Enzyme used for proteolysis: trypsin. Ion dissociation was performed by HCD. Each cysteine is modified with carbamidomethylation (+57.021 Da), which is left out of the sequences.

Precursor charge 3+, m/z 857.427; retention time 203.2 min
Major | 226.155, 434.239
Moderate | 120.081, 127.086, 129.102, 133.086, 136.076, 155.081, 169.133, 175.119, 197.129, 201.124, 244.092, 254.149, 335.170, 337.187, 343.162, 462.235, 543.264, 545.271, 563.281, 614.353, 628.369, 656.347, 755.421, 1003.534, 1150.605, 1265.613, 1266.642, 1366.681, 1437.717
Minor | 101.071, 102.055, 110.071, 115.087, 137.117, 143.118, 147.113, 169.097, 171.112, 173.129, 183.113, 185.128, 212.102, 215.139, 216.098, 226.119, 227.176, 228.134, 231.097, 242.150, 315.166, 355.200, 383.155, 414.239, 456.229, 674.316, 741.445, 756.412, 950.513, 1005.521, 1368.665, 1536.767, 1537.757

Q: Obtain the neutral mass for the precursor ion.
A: It is 2569.259 Da, since (m/z − 1.00728) × 3 gives that value.

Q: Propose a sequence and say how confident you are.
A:
  (-17.03)-QPGPVTEVDGAVATDFFTVLSSGHR, 99%

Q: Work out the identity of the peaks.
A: 175.119 y1, 456.229 y4, 543.264 y5, 656.347 y6, 755.421 y7, 1003.534 y9, 1150.605 y10, 1265.613 y11, 1366.681 y12, 1437.717 y13, 1536.767 y14, 462.235 b5, 563.281 b6, 545.271 b6-H2O, 674.316 b7-H2O, 434.239 a5, 228.134 GAV internal, 242.150 AVA internal, 244.092 DGA internal, 254.149 GPV internal, 343.162 VDGA internal, 355.200 GPVT internal, 101.071 imm. Q, 102.055 imm. E, 110.071 imm. H, 120.081 imm. F, 1537.757 y14 M+1

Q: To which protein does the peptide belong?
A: AP-5 complex subunit zeta-1 (AP5Z1, O43299), residues 207 to 231.

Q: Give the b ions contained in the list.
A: b5 and b6.

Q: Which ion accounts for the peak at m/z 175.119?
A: m/z 175.119 is y1: the last residue (R), charge 1+.

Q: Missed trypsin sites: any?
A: None were missed.